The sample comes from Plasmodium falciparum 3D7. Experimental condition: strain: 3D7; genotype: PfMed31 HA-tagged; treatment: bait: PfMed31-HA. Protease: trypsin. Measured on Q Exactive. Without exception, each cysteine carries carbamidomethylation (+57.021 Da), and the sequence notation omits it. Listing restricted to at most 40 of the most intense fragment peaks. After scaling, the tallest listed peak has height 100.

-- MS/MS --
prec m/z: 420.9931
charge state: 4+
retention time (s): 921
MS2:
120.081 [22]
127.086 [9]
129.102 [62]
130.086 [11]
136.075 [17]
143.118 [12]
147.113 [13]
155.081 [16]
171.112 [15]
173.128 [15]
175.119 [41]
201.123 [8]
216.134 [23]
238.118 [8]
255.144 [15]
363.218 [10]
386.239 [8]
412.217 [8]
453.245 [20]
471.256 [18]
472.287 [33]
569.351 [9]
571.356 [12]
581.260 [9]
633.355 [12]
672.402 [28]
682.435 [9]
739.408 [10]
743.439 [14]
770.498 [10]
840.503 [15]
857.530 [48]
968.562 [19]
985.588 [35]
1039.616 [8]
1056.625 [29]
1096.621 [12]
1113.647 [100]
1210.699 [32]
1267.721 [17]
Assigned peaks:
175.119,y1
770.498,y7
857.530,y8
985.588,y9
1056.625,y10
1113.647,y11
1210.699,y12
1267.721,y13
216.134,b2
471.256,b5
569.351,y5-17
682.435,y6-17
840.503,y8-17
968.562,y9-17
1096.621,y11-17
453.245,b5-18
127.086,PG-28 internal
155.081,PG internal
Top candidate: SKTPGPGAQSALRALAR
Confidence in the match: 98%
Modifications: none | Molecular formula: C71H125N25O22 | Calculated mass: 1679.9431 Da | Precursor error: +0.1 ppm | Intensity explained: 57% | From protein: 40S ribosomal protein S11 (PF3D7_0516200, A0A5K1K925) | Residues: 105-121 | Species: Plasmodium falciparum | Neutral mass: 1679.943 Da